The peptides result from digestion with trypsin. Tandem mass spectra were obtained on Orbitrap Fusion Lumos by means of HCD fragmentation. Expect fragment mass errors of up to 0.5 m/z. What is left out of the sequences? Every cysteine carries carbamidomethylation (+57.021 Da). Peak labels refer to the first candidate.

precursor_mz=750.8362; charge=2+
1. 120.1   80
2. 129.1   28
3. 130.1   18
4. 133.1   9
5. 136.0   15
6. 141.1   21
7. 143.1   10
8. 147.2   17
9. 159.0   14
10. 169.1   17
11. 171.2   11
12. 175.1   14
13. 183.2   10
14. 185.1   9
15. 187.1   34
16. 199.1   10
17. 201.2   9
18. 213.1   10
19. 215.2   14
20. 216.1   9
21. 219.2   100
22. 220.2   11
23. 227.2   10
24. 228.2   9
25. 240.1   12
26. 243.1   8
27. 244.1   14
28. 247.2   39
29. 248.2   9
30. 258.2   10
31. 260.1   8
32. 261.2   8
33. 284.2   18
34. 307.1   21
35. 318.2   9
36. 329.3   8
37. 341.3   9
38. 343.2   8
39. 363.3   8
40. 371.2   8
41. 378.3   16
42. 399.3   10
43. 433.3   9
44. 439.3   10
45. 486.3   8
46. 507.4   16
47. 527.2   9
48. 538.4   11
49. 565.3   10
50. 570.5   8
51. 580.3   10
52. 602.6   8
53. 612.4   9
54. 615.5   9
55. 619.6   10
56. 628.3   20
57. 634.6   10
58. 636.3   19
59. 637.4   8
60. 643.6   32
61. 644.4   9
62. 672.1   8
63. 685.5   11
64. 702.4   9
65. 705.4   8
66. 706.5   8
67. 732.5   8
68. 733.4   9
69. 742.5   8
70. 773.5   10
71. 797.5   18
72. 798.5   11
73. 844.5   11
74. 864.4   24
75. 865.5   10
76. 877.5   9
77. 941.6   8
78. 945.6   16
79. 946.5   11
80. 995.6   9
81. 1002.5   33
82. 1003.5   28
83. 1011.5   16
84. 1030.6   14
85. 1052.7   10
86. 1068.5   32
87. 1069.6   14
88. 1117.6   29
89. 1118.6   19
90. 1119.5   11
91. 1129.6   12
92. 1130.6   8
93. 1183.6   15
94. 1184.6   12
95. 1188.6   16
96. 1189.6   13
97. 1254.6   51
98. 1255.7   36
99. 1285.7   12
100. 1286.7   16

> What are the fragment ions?
147.2 [y1 +K], 307.1 [y2 +C], 378.3 [y3 +A], 507.4 [y4 +E], 636.3 [y5 +E], 864.4 [y7 +LD], 1011.5 [y8 +F], 1068.5 [y9 +G], 1183.6 [y10 +D], 1254.6 [y11 +A], 247.2 [b2 +FV], 318.2 [b3 +A], 433.3 [b4 +D], 732.5 [b7-H2O], 219.2 [a2], 1069.6 [y9 13C], 1184.6 [y10 13C], 1255.7 [y11 13C]

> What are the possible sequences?
FVADGFLDEEACK (confidence 99%)